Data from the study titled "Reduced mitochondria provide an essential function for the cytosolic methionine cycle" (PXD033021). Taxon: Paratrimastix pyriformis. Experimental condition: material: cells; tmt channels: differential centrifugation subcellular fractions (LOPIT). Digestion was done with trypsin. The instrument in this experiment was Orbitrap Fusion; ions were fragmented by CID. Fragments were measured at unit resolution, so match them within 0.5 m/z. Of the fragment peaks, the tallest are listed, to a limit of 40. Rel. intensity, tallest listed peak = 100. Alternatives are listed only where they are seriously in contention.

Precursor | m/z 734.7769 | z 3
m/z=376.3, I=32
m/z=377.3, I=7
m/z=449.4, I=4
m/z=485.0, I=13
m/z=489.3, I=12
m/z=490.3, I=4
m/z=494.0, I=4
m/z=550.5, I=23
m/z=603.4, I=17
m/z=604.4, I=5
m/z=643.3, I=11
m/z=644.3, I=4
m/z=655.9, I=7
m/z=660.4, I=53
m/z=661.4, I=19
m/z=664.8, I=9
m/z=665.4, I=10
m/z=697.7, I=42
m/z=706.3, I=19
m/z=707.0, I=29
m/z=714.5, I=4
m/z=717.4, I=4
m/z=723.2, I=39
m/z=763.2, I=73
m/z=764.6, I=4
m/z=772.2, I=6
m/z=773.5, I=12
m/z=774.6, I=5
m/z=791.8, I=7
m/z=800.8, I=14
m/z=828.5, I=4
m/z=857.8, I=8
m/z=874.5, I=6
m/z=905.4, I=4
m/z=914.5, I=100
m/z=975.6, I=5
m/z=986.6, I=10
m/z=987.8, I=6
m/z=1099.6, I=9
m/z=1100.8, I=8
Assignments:
m/z 376.3: y1 +K(+229.16)
m/z 489.3: y2 +L
m/z 603.4: y3 +N
m/z 660.4: y4 +G
m/z 773.5: y5 +L
m/z 874.5: y6 +T
m/z 975.6: y7 +T
m/z 828.5: b6
m/z 986.6: b8 +SA
m/z 494.0: b8++
m/z 1099.6: b9 +I
m/z 550.5: b9++
m/z 664.8: b11++ +QT
m/z 800.8: b14++ +TLG
m/z 643.3: y4-NH3
m/z 485.0: b8-H2O++
m/z 655.9: b11-H2O++
m/z 763.2: b13-H2O++
m/z 377.3: y1 M+1
m/z 490.3: y2 M+1
m/z 604.4: y3 M+1
m/z 661.4: y4 M+1
m/z 774.6: y5 M+1
Proposed peptide: (+229.16)-LTLGDVSAIQTTLGNLK(+229.16)
Confidence: high
Mods: a TMT 6/10/11-plex tag on the N-terminus and a TMT 6/10/11-plex tag on K17
Formula: C92[13C]8H174N22[15N]2O30
Calculated monoisotopic mass: 2201.3037 Da
Matched intensity: 55%
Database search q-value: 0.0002
Organism: Paratrimastix pyriformis